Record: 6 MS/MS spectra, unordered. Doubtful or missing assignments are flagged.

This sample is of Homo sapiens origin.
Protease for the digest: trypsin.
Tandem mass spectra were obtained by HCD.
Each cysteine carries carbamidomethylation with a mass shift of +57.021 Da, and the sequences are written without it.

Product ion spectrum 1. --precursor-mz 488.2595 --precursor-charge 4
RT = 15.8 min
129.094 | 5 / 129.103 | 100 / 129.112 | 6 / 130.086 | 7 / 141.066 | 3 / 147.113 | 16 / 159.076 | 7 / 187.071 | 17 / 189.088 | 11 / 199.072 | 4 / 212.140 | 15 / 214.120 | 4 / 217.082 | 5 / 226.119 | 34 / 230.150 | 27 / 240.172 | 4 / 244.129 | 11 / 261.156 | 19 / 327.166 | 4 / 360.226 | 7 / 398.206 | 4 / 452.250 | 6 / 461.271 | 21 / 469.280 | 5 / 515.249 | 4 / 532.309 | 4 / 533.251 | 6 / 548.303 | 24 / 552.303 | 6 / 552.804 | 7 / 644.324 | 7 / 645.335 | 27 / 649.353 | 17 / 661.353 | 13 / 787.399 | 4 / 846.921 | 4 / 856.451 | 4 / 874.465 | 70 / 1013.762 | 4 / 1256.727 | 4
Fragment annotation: 129.103 = b2^2, 130.086 = y1-NH3, 147.113 = y1, 159.076 = internal EG-CO, 187.071 = internal EG, 189.088 = internal TS, 199.072 = internal SE-H2O, 212.140 = internal KT-H2O, 214.120 = internal VN, 217.082 = internal SE, 226.119 = internal PQ, 230.150 = internal KT, 240.172 = b2-NH3, 244.129 = y2-NH3, 261.156 = y2, 327.166 = internal PQT, 360.226 = y3, 461.271 = y4, 515.249 = internal PQTST, 532.309 = b5, 548.303 = y5, 552.303 = y10^2, 552.804 = y10^2 M+1, 644.324 = b6-NH3, 645.335 = y12^2, 649.353 = y6, 661.353 = b6, 856.451 = y8-H2O, 874.465 = y8
Sequences that fit:
1. KKTSSEGETKPQTSTVNK: 0.99
Calculated mass: 1949.0065 Da
Precursor neutral mass: 1949.009 Da

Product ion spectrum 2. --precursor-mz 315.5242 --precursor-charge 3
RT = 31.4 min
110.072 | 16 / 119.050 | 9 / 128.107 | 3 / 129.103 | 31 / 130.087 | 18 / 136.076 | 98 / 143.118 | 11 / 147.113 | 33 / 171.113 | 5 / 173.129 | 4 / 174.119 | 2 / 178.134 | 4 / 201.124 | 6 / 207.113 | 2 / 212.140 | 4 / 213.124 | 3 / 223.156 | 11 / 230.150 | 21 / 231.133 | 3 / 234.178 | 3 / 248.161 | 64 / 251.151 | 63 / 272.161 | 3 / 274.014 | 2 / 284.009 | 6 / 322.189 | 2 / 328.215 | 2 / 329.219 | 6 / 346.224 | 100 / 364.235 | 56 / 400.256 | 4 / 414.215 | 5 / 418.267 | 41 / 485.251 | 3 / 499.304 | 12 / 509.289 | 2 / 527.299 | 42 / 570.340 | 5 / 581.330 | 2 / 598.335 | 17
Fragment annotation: 110.072 = imm(H), 129.103 = y1-H2O, 130.087 = y1-NH3, 136.076 = imm(Y), 143.118 = internal AV-CO, 147.113 = y1, 171.113 = internal AV, 174.119 = y3^2, 201.124 = y4-NH3^2, 223.156 = a2, 230.150 = y2-H2O, 231.133 = y2-NH3, 248.161 = y2, 251.151 = b2, 272.161 = internal AVT, 329.219 = y3-H2O, 346.224 = b3-H2O, 364.235 = b3, 400.256 = y4-H2O, 418.267 = y4, 499.304 = a4, 509.289 = b4-H2O, 527.299 = b4, 570.340 = a5, 581.330 = y5, 598.335 = b5
Sequences that fit:
1. HLLYAVTK: 0.99
Calculated mass: 943.5491 Da
Precursor neutral mass: 943.551 Da

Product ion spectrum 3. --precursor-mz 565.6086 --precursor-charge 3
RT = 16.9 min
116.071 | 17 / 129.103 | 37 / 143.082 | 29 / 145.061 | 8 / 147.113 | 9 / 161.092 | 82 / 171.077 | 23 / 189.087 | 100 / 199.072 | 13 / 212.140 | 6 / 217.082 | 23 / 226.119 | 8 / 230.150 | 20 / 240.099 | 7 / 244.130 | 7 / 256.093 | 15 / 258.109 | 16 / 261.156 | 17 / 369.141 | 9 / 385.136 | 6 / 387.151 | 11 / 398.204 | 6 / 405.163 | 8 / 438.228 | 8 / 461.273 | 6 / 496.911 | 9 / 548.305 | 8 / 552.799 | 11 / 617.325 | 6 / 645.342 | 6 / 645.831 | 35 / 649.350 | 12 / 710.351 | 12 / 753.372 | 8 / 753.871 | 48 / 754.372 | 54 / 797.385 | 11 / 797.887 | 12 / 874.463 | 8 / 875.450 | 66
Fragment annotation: 129.103 = y1-H2O, 147.113 = y1, 161.092 = a2, 171.077 = b2-H2O, 189.087 = b2, 199.072 = internal SE-H2O, 212.140 = internal TK-H2O, 217.082 = internal SE, 230.150 = internal TK, 244.130 = y2-NH3, 258.109 = b3-H2O, 261.156 = y2, 387.151 = b4-H2O, 405.163 = b4, 438.228 = y8^2, 461.273 = y4, 548.305 = y5, 552.799 = y10^2, 617.325 = y11^2, 645.831 = y12^2, 649.350 = y6, 710.351 = y13^2, 753.871 = y14^2, 754.372 = y14^2 M+1, 797.385 = y15^2, 797.887 = y15^2 M+1, 875.450 = y8
Sequences that fit:
1. TSSEGETKPQ(+0.98)TSTVNK: 0.99
Calculated mass: 1693.8006 Da
Precursor neutral mass: 1693.804 Da

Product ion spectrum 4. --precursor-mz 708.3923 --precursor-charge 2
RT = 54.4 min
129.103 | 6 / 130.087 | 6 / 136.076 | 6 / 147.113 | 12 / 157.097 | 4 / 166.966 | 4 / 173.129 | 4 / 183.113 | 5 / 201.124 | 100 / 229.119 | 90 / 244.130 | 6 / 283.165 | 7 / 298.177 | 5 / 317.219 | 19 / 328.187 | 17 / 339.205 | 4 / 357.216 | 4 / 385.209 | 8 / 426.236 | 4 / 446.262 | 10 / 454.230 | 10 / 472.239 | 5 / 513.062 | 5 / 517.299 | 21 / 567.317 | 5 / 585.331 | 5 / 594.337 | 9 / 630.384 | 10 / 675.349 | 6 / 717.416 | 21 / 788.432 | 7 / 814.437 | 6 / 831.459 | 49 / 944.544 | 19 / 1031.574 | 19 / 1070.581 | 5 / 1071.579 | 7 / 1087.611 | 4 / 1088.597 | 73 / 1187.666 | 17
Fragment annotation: 129.103 = y1-H2O, 130.087 = y1-NH3, 147.113 = y1, 157.097 = internal VG, 201.124 = a2, 229.119 = b2, 244.130 = internal VGS, 317.219 = y3, 328.187 = b3, 357.216 = a4, 385.209 = b4, 446.262 = y4, 454.230 = b5-H2O, 472.239 = b5, 517.299 = y5, 567.317 = b6-H2O, 585.331 = b6, 594.337 = y12^2, 630.384 = y6, 717.416 = y7, 814.437 = y8-NH3, 831.459 = y8, 944.544 = y9, 1031.574 = y10, 1070.581 = y11-H2O, 1071.579 = y11-NH3, 1088.597 = y11, 1187.666 = y12
Sequences that fit:
1. DIVGSLNSIAQ(+0.98)GLK: 0.99
Calculated mass: 1414.7668 Da
Precursor neutral mass: 1414.770 Da

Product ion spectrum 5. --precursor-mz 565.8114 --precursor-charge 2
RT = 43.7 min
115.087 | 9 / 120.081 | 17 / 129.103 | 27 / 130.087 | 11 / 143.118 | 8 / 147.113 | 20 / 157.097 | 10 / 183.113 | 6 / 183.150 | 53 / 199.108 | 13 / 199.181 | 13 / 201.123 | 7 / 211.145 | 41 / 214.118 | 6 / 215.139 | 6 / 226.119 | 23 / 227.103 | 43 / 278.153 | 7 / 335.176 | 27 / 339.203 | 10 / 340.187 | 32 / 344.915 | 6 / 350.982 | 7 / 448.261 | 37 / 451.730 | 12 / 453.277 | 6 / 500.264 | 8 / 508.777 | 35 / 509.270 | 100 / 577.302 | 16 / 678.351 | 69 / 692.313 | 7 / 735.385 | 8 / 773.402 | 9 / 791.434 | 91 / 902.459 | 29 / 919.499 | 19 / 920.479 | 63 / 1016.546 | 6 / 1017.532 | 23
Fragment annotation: 129.103 = y1-H2O, 130.087 = y1-NH3, 147.113 = y1, 183.150 = a2, 199.108 = internal PQ(+0.98)-CO, 211.145 = b2, 215.139 = internal IT, 227.103 = internal PQ(+0.98), 278.153 = y2, 335.176 = y3, 340.187 = b3, 448.261 = y4, 453.277 = b4, 500.264 = y9-H2O^2, 509.270 = y9^2, 577.302 = y5, 678.351 = y6, 791.434 = y7, 902.459 = y8-H2O, 920.479 = y8, 1017.532 = y9
Sequences that fit:
1. LPQ(+0.98)ITEIGMK: 0.99
Calculated mass: 1129.6053 Da
Precursor neutral mass: 1129.608 Da

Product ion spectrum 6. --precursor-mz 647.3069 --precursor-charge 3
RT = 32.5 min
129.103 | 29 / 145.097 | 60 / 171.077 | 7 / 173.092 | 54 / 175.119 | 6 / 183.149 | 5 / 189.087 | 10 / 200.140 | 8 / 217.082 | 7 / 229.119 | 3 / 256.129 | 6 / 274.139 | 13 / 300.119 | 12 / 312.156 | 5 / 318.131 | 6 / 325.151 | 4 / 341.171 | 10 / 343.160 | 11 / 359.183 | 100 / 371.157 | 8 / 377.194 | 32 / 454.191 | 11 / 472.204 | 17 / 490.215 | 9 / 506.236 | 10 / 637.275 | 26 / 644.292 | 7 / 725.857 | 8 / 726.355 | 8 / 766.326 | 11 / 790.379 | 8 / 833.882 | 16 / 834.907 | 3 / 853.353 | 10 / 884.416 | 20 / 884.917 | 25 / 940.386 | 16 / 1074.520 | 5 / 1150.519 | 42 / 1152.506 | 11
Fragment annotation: 145.097 = a2, 171.077 = internal TS-H2O, 173.092 = b2, 175.119 = y1, 189.087 = internal TS, 200.140 = internal AK, 217.082 = internal SE, 256.129 = b3-H2O, 274.139 = b3, 300.119 = internal TSE-H2O, 318.131 = internal TSE, 343.160 = b4-H2O, 472.204 = b5-H2O, 490.215 = b5, 637.275 = y4, 644.292 = b7-H2O, 725.857 = y12^2, 726.355 = y12^2 M+1, 766.326 = y5, 833.882 = y14^2, 853.353 = y6, 884.416 = y15^2, 884.917 = y15^2 M+1, 940.386 = y7, 1150.519 = y9
Sequences that fit:
1. TATSETAKPLSSEM(+15.99)EWR: 0.55
2. TATSETAKPLSSEMEW(+15.99)R: 0.45
The fragments leave the site open.
Precursor neutral mass: 1938.899 Da